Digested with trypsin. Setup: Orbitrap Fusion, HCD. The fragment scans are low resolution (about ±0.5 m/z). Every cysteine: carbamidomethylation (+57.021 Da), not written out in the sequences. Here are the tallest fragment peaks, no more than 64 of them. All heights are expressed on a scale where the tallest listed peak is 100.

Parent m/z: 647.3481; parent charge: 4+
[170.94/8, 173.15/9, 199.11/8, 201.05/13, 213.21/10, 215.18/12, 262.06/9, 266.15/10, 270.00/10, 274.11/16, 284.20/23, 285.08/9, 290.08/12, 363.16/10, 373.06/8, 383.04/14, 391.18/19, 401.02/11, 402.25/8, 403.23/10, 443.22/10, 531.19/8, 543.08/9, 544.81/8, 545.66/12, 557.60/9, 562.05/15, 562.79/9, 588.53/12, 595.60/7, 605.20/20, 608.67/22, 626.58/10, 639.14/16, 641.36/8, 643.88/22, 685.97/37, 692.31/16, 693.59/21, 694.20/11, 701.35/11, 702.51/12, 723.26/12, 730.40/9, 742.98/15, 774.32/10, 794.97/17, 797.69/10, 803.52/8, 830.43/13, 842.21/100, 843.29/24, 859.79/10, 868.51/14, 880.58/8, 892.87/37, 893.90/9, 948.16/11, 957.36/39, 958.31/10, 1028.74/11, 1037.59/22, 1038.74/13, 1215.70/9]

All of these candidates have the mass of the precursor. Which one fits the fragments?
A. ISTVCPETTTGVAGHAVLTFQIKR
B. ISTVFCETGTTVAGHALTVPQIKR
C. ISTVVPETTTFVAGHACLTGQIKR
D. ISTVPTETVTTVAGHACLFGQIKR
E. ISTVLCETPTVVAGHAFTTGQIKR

ISTVLCETPTVVAGHAFTTGQIKR, listed as E.

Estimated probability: 0.99
Matched peaks:
| m/z | ion |
|---|---|
| 842.21 | y16++ |
| 957.36 | y18++ |
| 892.87 | y17++ or b17++ |
| 685.97 | y19-H2O+++ or b13++ |
| 284.20 | b3-H2O+ |
| 643.88 | y12++ |
| 693.59 | y13++ |
| 274.11 | a3+ |
| 742.98 | y14++ |
| 201.05 | b2+ |
| 702.51 | y6+ |
| 173.15 | a2+ |
| 1215.70 | y11+ |
| 803.52 | y7+ |
| 595.60 | y17+++ |